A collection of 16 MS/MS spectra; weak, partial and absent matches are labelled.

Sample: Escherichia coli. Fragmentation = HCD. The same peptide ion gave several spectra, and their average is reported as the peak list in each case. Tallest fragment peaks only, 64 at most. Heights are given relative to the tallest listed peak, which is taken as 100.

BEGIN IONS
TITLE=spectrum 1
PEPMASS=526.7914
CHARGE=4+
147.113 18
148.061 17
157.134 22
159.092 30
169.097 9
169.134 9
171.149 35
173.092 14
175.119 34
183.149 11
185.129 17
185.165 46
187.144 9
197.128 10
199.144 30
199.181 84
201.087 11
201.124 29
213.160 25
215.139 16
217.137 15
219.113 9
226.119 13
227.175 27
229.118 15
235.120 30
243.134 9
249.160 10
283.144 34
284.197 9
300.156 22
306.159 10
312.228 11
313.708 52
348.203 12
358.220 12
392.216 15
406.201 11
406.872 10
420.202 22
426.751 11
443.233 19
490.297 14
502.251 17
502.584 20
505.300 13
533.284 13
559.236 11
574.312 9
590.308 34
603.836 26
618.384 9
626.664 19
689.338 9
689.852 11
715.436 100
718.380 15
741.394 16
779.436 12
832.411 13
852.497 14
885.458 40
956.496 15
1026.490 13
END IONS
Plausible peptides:
#1 LLAEDKDLPAWHPLLTGSK	0.90
Intensity explained: 30%
Stretches of unproven order: A3-L8, P9-W11, T16-S18
Identified fragments: {"y7": 715.436, "a2": 199.181, "W immonium": 159.092, "b2": 227.175, "y11++": 603.836, "y17+++": 626.664, "y1": 147.113, "y4": 392.216, "y8": 852.497, "y5": 505.300, "int. HPL": 348.203, "y7++": 358.220, "y8++": 426.751, "y6": 618.384}

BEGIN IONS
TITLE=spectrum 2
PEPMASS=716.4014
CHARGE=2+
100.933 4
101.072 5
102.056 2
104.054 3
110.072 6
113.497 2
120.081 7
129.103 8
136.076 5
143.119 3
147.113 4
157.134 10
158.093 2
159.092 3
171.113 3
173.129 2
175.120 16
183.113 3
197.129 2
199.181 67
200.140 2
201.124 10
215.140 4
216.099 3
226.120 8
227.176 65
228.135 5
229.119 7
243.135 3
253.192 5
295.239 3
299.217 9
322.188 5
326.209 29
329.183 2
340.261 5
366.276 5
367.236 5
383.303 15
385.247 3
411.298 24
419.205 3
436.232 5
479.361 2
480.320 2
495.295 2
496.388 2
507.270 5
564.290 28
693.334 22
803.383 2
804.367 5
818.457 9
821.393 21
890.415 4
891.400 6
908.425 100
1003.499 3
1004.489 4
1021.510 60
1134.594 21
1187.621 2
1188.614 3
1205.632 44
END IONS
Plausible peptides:
#1 LIALLSQEGANFR	0.99
Intensity explained: 78%
Stretches of unproven order: none
Identified fragments: {"y8": 908.425, "a2": 199.181, "b2": 227.176, "y9": 1021.510, "y11": 1205.632, "y5": 564.290, "b4": 411.298, "y6": 693.334, "y7": 821.393, "y10": 1134.594, "y1": 175.120, "a4": 383.303, "int. LS": 201.124, "F immonium": 120.081, "y8-NH3": 891.400, "y2": 322.188, "y3": 436.232, "y7-NH3": 804.367, "Q immonium": 101.072, "y4": 507.270, "y9-NH3": 1004.489, "y8-H2O": 890.415, "y9-H2O": 1003.499, "int. ALLS": 385.247, "int. SQ": 216.099, "y11-NH3": 1188.614, "int. LS-H2O": 183.113, "y3-NH3": 419.205, "y7-H2O": 803.383, "y11-H2O": 1187.621, "y1-NH3": 158.093, "E immonium": 102.056, "int. LS-CO": 173.129, "int. LSQ": 329.183}

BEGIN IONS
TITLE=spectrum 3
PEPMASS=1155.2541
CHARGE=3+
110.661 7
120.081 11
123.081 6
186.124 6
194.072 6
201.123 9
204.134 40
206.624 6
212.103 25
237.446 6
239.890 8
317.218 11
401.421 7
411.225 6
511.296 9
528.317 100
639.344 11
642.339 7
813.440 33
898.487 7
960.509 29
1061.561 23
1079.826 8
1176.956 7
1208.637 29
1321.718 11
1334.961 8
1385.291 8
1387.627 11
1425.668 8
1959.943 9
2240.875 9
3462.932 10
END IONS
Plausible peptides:
#1 LDLSN[Deamidated]VADTEEDRDTLLQLLFTFGVEPNIGK	0.85
Intensity explained: 72%
Stretches of unproven order: L1-L19, G24-E26, P27-N28, G30-K31
Identified fragments: {"y5": 528.317, "y2": 204.134, "y8": 813.440, "y9": 960.509, "y11": 1208.637, "int. PN": 212.103, "y10": 1061.561, "y6-H2O": 639.344, "y3": 317.218, "y12": 1321.718, "F immonium": 120.081, "y5-NH3": 511.296, "a2": 201.123, "y2-H2O": 186.124, "b4-H2O": 411.225}

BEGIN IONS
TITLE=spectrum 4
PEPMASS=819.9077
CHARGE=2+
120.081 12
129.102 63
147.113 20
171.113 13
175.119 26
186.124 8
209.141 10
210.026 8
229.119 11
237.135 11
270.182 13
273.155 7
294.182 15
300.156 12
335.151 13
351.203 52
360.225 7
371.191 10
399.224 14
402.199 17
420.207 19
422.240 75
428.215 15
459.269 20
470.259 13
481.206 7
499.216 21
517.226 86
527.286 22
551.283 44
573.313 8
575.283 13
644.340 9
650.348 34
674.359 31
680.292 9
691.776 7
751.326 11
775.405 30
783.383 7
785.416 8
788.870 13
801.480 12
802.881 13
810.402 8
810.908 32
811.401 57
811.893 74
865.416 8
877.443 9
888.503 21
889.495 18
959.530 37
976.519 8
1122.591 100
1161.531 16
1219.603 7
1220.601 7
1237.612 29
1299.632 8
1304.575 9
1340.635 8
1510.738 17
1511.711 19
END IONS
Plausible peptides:
#1 KGSEN[Deamidated]YALTTNQGVR	0.99
Intensity explained: 48%
Stretches of unproven order: K1-G2, Q12-V14
Identified fragments: {"y10": 1122.591, "b5": 517.226, "precursor-NH3++ isotope": 811.893, "precursor-NH3++": 811.401, "y9": 959.530, "precursor-H2O++": 810.908, "y6": 674.359, "y7": 775.405, "y11": 1237.612, "y1": 175.119, "b5-H2O": 499.216, "y8": 888.503, "y4": 459.269, "y8 isotope": 889.495, "b4": 402.199, "b7": 751.326, "b6": 680.292, "b2": 186.124, "y5": 573.313, "y11-NH3": 1220.601, "b3": 273.155, "y11-H2O": 1219.603}

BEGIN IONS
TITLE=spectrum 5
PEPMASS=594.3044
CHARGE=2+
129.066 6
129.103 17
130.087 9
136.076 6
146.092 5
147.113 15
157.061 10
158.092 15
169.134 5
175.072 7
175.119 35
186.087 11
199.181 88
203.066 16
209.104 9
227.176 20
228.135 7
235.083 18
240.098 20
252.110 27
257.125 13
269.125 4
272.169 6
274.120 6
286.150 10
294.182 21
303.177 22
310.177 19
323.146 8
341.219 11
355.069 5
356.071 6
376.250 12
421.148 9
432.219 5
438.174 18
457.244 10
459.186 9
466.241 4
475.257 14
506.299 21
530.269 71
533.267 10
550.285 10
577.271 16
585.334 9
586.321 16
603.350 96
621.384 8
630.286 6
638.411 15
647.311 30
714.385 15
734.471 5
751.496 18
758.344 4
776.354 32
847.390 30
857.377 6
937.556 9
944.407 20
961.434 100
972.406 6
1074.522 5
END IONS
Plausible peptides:
#1 LINAENTEQR	0.99
Intensity explained: 40%
Stretches of unproven order: none
Identified fragments: {"y8": 961.434, "a2": 199.181, "y1": 175.119, "y6": 776.354, "y7": 847.390, "y5": 647.311, "y2": 303.177, "b2": 227.176, "y8-NH3": 944.407, "y1-NH3": 158.092, "b3": 341.219, "y2-NH3": 286.150, "y4": 533.267, "y5-NH3": 630.286, "y3": 432.219, "y9": 1074.522, "y6-H2O": 758.344}

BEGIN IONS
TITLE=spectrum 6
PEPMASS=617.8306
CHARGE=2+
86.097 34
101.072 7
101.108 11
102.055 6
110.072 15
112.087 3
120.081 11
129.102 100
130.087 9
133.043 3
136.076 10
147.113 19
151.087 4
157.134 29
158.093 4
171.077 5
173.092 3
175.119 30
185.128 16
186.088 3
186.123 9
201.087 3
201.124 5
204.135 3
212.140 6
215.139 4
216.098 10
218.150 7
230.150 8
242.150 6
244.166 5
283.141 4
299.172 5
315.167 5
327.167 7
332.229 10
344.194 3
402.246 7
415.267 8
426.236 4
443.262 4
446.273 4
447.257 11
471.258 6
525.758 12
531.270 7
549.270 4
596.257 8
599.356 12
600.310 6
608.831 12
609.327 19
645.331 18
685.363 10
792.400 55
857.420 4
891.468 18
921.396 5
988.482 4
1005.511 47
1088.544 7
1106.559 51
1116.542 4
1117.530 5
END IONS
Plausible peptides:
#1 KTNVFNEQVR	0.99
Intensity explained: 45%
Stretches of unproven order: N6-E7, Q8-V9
Identified fragments: {"y6": 792.400, "y9": 1106.559, "y8": 1005.511, "y1": 175.119, "y5": 645.331, "y7": 891.468, "precursor-H2O++": 608.831, "F immonium": 120.081, "a1": 101.108, "int. TN": 216.098, "a4": 415.267, "b2": 230.150, "Q immonium": 101.072, "b3-NH3": 327.167, "y9-H2O": 1088.544, "y3": 402.246, "E immonium": 102.055, "b2-H2O": 212.140, "int. TNV": 315.167, "b4": 443.262, "y1-NH3": 158.093, "y8-NH3": 988.482, "b4-NH3": 426.236, "R-NH3 immonium": 112.087, "b3": 344.194}

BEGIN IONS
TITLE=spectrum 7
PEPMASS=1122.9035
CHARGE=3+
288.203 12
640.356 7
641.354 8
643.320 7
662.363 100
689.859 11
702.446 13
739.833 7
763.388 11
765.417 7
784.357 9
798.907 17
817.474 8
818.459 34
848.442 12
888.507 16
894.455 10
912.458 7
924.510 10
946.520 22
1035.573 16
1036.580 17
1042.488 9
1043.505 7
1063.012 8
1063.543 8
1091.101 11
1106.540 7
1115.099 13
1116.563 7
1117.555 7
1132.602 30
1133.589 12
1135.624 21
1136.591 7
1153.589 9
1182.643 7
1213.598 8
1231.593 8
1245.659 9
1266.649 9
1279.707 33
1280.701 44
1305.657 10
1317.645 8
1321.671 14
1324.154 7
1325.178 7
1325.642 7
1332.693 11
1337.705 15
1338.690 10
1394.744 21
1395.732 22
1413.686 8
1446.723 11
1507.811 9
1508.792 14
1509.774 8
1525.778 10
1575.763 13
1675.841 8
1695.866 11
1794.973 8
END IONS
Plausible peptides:
#1 KGINESDMVLMPDASTAVIDPFFADSTLIIR	0.90
Intensity explained: 31%
Stretches of unproven order: K1-V18, S26-I29, I30-R31
Identified fragments: {"y11 isotope": 1280.701, "y11": 1279.707, "y12 isotope": 1395.732, "y12": 1394.744, "y9 isotope": 1036.580, "y8": 888.507, "y9": 1035.573, "y13 isotope": 1508.792, "y6": 702.446, "y2": 288.203, "y17-H2O++": 924.510, "y13": 1507.811, "y13 2nd isotope": 1509.774, "b23-NH3++": 1231.593, "y7": 817.474, "y11++": 640.356, "y10": 1182.643}

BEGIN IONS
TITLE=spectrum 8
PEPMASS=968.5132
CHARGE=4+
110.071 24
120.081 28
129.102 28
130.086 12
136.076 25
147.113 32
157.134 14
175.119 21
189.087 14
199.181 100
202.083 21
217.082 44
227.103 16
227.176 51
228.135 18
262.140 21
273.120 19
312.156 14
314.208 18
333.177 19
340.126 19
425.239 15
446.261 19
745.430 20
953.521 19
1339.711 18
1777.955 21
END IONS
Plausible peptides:
#1 LISELNSALGVTC[Carbamidomethyl]VVVSHDVPEVLSIADHAWILADK	0.90
Intensity explained: 87%
Stretches of unproven order: E4-V20, P21-L24, S25-D28, H29-A30, W31-I32
Identified fragments: {"a2": 199.181, "b2": 227.176, "int. SE": 217.082, "y1": 147.113, "y1-H2O": 129.102, "H immonium": 110.071, "int. NS": 202.083, "y16": 1777.955, "y2": 262.140, "y6": 745.430, "y8": 953.521, "y3": 333.177, "int. SHD": 340.126, "y4": 446.261, "int. NSA": 273.120, "y12": 1339.711, "int. LN": 228.135, "b3": 314.208, "int. PE": 227.103, "b4-H2O": 425.239, "int. SE-CO": 189.087, "int. DVP": 312.156, "y1-NH3": 130.086}

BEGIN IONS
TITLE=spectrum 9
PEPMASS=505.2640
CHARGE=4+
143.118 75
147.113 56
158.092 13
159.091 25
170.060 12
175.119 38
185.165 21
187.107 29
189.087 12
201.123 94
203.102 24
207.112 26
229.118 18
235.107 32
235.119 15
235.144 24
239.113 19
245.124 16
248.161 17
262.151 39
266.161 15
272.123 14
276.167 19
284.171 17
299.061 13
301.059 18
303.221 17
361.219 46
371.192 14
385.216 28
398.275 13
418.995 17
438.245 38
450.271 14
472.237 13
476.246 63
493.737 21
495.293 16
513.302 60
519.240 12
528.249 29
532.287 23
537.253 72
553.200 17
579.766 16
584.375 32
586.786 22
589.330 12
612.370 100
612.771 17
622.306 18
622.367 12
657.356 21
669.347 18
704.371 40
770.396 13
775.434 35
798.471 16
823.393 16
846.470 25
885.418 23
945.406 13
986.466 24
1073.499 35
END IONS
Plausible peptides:
#1 KLGVDVYAVSTDTHFTHK	0.99
Intensity explained: 42%
Stretches of unproven order: K1-V4
Identified fragments: {"b6": 612.370, "y9++": 537.253, "b5": 513.302, "y1": 147.113, "b7": 775.434, "y9": 1073.499, "a6": 584.375, "y9-H2O++": 528.249, "y3": 385.216, "b8": 846.470, "y8": 986.466, "y7": 885.418, "y4": 532.287, "y10++": 586.786, "y8++": 493.737, "y5": 669.347, "y11++": 622.306, "y2": 284.171, "b5-H2O": 495.293, "y2-H2O": 266.161, "int. GVD": 272.123, "int. GVDV": 371.192, "b4": 398.275, "y6": 770.396}

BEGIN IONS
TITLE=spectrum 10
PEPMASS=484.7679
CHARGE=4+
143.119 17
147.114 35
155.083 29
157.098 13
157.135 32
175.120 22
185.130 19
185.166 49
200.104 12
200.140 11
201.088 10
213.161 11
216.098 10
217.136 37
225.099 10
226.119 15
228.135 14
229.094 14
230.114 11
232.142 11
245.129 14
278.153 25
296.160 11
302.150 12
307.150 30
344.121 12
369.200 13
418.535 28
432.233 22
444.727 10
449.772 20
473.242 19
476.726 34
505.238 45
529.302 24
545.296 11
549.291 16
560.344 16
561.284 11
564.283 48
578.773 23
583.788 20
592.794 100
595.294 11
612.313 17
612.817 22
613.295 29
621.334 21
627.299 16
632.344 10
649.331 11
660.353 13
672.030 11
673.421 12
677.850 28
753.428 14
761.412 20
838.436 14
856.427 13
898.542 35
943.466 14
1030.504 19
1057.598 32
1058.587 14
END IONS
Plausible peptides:
#1 LATQQSHIPAKTVEDAVK	0.90
Intensity explained: 17%
Stretches of unproven order: L1-A2, T3-I8, P9-K11, E14-V17
Identified fragments: {"y1": 147.114, "y10": 1057.598, "a2": 157.135, "y10++": 529.302, "y7": 761.412, "b2": 185.130, "b6-NH3": 612.313, "y10 isotope": 1058.587, "y6": 660.353, "y5": 561.284}

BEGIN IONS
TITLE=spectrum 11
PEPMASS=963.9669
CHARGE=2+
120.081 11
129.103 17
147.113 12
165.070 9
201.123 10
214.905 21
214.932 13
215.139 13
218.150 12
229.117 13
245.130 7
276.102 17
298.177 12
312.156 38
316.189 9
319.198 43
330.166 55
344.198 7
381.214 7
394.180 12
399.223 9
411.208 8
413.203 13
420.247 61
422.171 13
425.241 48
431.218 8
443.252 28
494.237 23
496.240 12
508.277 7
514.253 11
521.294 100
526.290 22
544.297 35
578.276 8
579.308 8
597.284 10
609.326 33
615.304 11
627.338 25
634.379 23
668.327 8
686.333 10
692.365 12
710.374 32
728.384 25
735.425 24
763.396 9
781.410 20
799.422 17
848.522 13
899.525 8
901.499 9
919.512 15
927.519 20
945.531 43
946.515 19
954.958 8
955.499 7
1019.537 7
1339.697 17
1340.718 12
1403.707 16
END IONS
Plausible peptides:
#1 KPFVITDNNSEFIC[Carbamidomethyl]DK	0.60
Identified fragments: {"y1-H2O": 129.103, "y3": 422.171, "y1": 147.113, "F immonium": 120.081, "precursor-H2O++": 954.958}

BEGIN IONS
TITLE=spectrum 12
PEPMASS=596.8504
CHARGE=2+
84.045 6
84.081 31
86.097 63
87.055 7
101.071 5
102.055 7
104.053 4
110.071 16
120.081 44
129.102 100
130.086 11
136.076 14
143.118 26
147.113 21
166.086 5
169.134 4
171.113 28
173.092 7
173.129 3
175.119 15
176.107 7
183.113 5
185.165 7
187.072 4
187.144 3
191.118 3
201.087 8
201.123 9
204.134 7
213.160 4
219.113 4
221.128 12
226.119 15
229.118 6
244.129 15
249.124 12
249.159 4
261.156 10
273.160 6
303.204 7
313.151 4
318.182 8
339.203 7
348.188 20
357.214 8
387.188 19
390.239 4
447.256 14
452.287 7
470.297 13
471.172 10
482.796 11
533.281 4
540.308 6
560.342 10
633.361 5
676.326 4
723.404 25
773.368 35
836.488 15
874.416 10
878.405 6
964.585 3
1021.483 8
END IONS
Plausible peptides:
#1 LDKLYIVSNK	0.99
Intensity explained: 53%
Stretches of unproven order: none
Identified fragments: {"y1-H2O": 129.102, "L/I immonium": 86.097, "K-NH3 immonium": 84.081, "y6": 723.404, "y1": 147.113, "y3": 348.188, "y7": 836.488, "y2-NH3": 244.129, "Y immonium": 136.076, "y4": 447.256, "b4": 470.297, "y8++": 482.796, "y1-NH3": 130.086, "y2": 261.156, "y5": 560.342, "a2": 201.123, "b3": 357.214, "b4-H2O": 452.287, "N immonium": 87.055, "b3-H2O": 339.203, "b2": 229.118, "y9++": 540.308, "b5": 633.361, "int. LYI": 390.239, "y8": 964.585}

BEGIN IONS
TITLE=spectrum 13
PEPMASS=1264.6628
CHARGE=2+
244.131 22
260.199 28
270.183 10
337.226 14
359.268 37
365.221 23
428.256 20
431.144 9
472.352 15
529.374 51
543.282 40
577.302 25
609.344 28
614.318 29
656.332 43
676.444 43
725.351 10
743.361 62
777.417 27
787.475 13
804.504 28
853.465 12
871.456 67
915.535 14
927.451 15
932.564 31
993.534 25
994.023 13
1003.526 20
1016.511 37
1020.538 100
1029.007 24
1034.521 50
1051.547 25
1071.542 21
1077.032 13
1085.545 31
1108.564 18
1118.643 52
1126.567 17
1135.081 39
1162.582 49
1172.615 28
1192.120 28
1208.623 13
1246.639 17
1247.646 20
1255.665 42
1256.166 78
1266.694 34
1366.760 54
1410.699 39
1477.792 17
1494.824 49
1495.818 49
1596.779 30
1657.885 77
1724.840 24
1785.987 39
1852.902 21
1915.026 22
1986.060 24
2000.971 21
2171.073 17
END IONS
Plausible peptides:
#1 LAKDDAEKYQTFWQQFGLVLK	0.99
Intensity explained: 75%
Stretches of unproven order: L1-A2, T11-F12, L20-K21
Identified fragments: {"precursor-NH3++": 1256.166, "y13": 1657.885, "b8": 871.456, "b7": 743.361, "y11": 1366.760, "y9": 1118.643, "y5": 529.374, "b9": 1034.521, "b10": 1162.582, "y12 isotope": 1495.818, "y12": 1494.824, "y6": 676.444, "precursor-H2O++": 1255.665, "b5": 543.282, "b12": 1410.699, "b19++": 1135.081, "y14": 1785.987, "y3": 359.268, "b9-H2O": 1016.511, "b18++": 1085.545, "y8": 932.564, "b13": 1596.779, "b6": 614.318, "y19++": 1172.615, "y2": 260.199, "y7": 804.504, "y16++": 993.534, "b14": 1724.840, "b17++": 1029.007, "y16": 1986.060, "y15": 1915.026, "int. KD": 244.131, "b15": 1852.902, "b4": 428.256, "y18++": 1108.564, "y12-NH3": 1477.792, "b19-NH3++": 1126.567, "y4": 472.352, "y8-NH3": 915.535, "b18-NH3++": 1077.032, "y16++ isotope": 994.023, "y7-NH3": 787.475, "int. GLV": 270.183, "b7-H2O": 725.351, "int. DDAE": 431.144}

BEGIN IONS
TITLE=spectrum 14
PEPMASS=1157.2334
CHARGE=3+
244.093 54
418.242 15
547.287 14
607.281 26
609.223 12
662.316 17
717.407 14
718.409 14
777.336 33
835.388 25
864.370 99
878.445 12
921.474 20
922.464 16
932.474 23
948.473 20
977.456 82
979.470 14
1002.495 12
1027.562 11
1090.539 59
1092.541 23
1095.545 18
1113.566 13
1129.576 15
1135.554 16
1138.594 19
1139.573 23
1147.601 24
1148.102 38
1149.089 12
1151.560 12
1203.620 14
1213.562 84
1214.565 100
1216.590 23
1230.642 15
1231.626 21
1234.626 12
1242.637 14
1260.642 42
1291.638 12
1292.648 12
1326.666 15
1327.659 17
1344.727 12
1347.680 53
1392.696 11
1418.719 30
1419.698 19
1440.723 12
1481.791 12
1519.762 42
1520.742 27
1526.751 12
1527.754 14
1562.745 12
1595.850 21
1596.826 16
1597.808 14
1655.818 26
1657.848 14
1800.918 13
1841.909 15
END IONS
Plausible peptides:
#1 LISQDYDIFLTDNPSN[Deamidated]LTASGLLLSDDESGVR	0.50
#2 LISQDYDIFLTDN[Deamidated]PSNLTASGLLLSDDESGVR	0.40
Too few site-determining ions to place the modification firmly.
Identified fragments (best match): {"y8": 864.370, "y9": 977.456, "y10": 1090.539, "int. QD": 244.093, "y13": 1347.680, "y15": 1519.762, "y12": 1260.642, "y7": 777.336, "y14": 1418.719, "b13-H2O": 1520.742, "b7": 835.388, "b8": 948.473, "b9": 1095.545, "y6": 662.316, "y4": 418.242, "y12-H2O": 1242.637, "y5": 547.287, "y11": 1203.620, "b11-NH3": 1292.648, "precursor-NH3+++": 1151.560, "b11-H2O": 1291.638}

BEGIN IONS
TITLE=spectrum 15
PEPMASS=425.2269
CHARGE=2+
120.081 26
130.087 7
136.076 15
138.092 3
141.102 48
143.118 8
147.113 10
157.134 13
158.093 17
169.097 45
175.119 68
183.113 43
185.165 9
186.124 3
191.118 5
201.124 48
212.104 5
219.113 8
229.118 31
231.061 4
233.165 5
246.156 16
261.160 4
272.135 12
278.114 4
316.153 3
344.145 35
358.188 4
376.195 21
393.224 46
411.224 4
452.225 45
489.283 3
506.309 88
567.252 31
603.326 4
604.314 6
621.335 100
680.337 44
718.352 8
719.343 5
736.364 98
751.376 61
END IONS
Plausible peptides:
#1 LDDLFAR	0.99
Intensity explained: 61%
Stretches of unproven order: none
Identified fragments: {"y5": 621.335, "y6": 736.364, "y4": 506.309, "y1": 175.119, "a2": 201.124, "y3": 393.224, "b3": 344.145, "b2": 229.118, "F immonium": 120.081, "y3-NH3": 376.195, "y1-NH3": 158.093, "y2": 246.156, "y6-H2O": 718.352, "int. FA": 219.113, "int. FA-CO": 191.118, "int. LF-CO": 233.165, "y6-NH3": 719.343, "int. LF": 261.160, "y5-H2O": 603.326, "int. DD": 231.061, "a3": 316.153, "y4-NH3": 489.283}

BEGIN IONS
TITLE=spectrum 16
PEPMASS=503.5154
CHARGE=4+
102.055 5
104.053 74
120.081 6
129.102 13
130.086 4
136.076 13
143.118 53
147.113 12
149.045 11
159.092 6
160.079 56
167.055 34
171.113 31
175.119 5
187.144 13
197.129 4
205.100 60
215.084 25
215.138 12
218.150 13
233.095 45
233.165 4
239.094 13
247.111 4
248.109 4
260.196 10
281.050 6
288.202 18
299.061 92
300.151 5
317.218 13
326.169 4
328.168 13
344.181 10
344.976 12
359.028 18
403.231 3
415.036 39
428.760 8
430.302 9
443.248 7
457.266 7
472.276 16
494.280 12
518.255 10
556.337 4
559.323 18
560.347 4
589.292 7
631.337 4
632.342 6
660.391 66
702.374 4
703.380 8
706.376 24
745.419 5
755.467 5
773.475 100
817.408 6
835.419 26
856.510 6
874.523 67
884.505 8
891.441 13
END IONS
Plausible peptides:
#1 KNPVSIPHTVWYADDIR	0.90
Intensity explained: 5%
Stretches of unproven order: K1-Y12
Identified fragments: {"y2": 288.202, "Y immonium": 136.076, "y4": 518.255, "y5": 589.292, "W immonium": 159.092, "y1": 175.119, "y3": 403.231}